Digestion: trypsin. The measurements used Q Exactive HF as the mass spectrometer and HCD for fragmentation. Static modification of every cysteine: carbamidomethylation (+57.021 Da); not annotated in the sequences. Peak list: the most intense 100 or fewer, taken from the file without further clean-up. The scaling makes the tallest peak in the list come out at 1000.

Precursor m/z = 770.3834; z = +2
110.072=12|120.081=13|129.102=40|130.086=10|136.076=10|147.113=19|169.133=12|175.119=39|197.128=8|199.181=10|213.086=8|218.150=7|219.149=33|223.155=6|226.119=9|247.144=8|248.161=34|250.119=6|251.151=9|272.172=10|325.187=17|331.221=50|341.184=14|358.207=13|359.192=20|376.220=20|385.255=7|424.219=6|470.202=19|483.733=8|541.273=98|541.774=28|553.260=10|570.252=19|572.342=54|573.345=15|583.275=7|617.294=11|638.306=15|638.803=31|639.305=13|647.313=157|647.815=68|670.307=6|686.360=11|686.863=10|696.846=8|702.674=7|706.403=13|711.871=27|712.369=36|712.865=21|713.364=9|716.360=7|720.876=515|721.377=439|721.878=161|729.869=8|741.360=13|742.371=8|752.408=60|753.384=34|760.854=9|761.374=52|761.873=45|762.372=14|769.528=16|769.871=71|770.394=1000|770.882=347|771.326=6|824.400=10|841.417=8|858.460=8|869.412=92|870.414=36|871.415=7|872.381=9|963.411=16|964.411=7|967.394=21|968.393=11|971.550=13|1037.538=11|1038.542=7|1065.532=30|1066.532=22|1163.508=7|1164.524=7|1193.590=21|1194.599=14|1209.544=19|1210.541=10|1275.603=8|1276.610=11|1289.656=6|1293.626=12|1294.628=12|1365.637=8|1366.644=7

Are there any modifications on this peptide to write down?
None.

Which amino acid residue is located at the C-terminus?
R = arginine.

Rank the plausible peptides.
{"FVPDKEFSGSDRR": "confident"}

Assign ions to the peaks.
{"647.313": "y11++", "541.273": "y9++", "647.815": "y11++ 13C", "761.374": "precursor-H2O++", "331.221": "y2+", "761.873": "precursor-H2O++ 13C", "175.119": "y1+", "219.149": "a2+", "638.803": "y11-NH3++", "541.774": "y9++ 13C", "1209.544": "b11+", "638.306": "y11-H2O++", "762.372": "precursor-H2O++ 13C2", "341.184": "internal-PDK", "120.081": "Imm-F", "639.305": "y11-NH3++ 13C", "1294.628": "y11+ 13C", "1293.626": "y11+", "1276.610": "y11-H2O+ 13C", "617.294": "internal-PDKEF", "1210.541": "b11+ 13C", "824.400": "y7+", "1365.637": "b12+", "247.144": "b2+", "1275.603": "y11-H2O+", "696.846": "y12++", "716.360": "b6+", "1366.644": "b12+ 13C"}

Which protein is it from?
SNW domain-containing protein 1 (SNW1, Q13573), residues 472 to 484.

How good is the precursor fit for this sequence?
The m/z calculates to 770.3812, so the error is +2.9 ppm.